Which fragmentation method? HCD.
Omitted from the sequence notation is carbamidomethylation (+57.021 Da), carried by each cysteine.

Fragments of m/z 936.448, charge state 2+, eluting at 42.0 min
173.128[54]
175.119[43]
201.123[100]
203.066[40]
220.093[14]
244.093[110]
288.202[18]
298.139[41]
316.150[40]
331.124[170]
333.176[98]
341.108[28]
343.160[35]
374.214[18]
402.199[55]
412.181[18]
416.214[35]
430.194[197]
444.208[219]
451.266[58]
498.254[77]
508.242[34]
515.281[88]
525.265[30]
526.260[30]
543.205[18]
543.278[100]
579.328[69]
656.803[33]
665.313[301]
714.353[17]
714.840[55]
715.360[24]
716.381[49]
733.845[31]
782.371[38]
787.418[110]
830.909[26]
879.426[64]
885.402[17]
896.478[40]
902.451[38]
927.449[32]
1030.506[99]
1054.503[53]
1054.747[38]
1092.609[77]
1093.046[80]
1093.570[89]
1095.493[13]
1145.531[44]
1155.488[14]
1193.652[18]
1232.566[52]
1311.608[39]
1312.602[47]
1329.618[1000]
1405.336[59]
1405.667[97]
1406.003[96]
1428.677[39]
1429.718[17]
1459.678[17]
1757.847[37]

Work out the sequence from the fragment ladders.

Precursor (2+) at m/z 936.448: neutral mass 1870.881 Da.

Reading from the C-terminal end, the y series starts at water plus a proton (19.018):
y1 175.119: +156.101 = R
y2 288.202: +113.083 = L/I
y3 451.266: +163.064 = Y
y4 579.328: +128.062 = Q
y5 716.381: +137.053 = H
y6 787.418: +71.037 = A
y7 902.451: +115.033 = D
y8 1030.506: +128.055 = Q
y9 1145.531: +115.025 = D
y10 1232.566: +87.035 = S
y11 1329.618: +97.052 = P
y12 1428.677: +99.059 = V
Difference between MH+ and the last y ion: 443.21 = residues left unassigned

b series (read from the N-terminus; start 1.007, a proton):
b2 201.123: +200.116 = a gap that could be L/I + S, or T + V
b3 316.150: +115.027 = D
b4 444.208: +128.058 = Q
b5 543.278: +99.070 = V

Together the steps give <gap 200.116>DQVPSDQDAHQYLR, with each open stretch written as its mass. Read L as L or I.

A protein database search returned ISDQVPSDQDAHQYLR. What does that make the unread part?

200.116 Da is IS, whose residues add up to 200.116.
Calculated mass 1870.881 Da; observed 1870.881 Da.

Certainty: 99%
Marked peaks: a2 at 173.128 | y1 at 175.119 | b2 at 201.123 | int(SD) at 203.066 | int(DQ) at 244.093 | y2 at 288.202 | b3-H2O at 298.139 | b3 at 316.150 | int(SDQ) at 331.124 | int(DQV) at 343.160 | a4 at 416.214 | int(SDQV) at 430.194 | b4 at 444.208 | y3 at 451.266 | a5 at 515.281 | b5-H2O at 525.265 | int(PSDQD) at 543.205 | b5 at 543.278 | y4 at 579.328 | y11-NH3²⁺ at 656.803 | y11²⁺ at 665.313 | y12²⁺ at 714.840 | y5 at 716.381 | y6 at 787.418 | y7 at 902.451 | parent-H2O²⁺ at 927.449 | y8 at 1030.506 | y9 at 1145.531 | y10 at 1232.566 | y11-H2O at 1311.608 | y11-NH3 at 1312.602 | y11 at 1329.618 | y12 at 1428.677